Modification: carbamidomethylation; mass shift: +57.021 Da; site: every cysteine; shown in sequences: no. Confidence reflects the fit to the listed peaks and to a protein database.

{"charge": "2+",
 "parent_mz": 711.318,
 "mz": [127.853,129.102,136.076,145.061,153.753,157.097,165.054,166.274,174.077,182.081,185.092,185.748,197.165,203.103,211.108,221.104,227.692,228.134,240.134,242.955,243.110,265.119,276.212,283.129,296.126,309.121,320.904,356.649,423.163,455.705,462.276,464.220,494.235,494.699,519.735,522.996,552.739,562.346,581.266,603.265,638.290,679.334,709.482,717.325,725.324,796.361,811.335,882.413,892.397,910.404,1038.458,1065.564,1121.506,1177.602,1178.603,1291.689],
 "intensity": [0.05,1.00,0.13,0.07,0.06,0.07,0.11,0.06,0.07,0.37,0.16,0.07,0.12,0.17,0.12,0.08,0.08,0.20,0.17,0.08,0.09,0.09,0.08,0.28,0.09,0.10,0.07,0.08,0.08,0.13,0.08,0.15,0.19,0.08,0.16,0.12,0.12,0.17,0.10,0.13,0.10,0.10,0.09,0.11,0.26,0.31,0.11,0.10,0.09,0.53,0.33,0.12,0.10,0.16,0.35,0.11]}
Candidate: VQEHSGSANQTTY, probability 99%
Modified residues: none; Chemical formula: C58H88N18O24; Calculated monoisotopic mass: 1420.6219 Da; Explained intensity: 48%; Bond coverage: 10 of 12; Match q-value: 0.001; Species: Caenorhabditis elegans; Termini: one end was not made by the enzyme
Peaks accounted for: [(136.076, "immonium Y"), (145.061, "internal-SG"), (182.081, "y1"), (185.092, "internal-TT-H2O"), (203.103, "internal-TT"), (211.108, "b2-NH3"), (228.134, "b2"), (243.110, "internal-NQ"), (265.119, "y2-H2O"), (283.129, "y2"), (455.705, "b9 2+"), (494.235, "b4"), (519.735, "b10 2+"), (581.266, "b5"), (638.290, "b6"), (725.324, "b7"), (796.361, "b8"), (882.413, "a9"), (892.397, "b9-H2O"), (910.404, "b9"), (1038.458, "b10"), (1121.506, "b11-H2O")]

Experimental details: Material from Caenorhabditis elegans was analysed. Sample details: strain: syp-4::ha(ie29); gfp::cosa-1(meIs8); genotype: HA-tagged SYP-4, GFP-tagged COSA-1; material: meiotic nuclei from germline; time: young adult (48 hours after L1); medium: peptone-enriched nematode growth medium with E. coli OP50; treatment: bait: anti-HA antibody (SYP-4::HA); extract: anti-HA immunoprecipitation, in-gel digestion. The peptides come from proteins digested with chymotrypsin.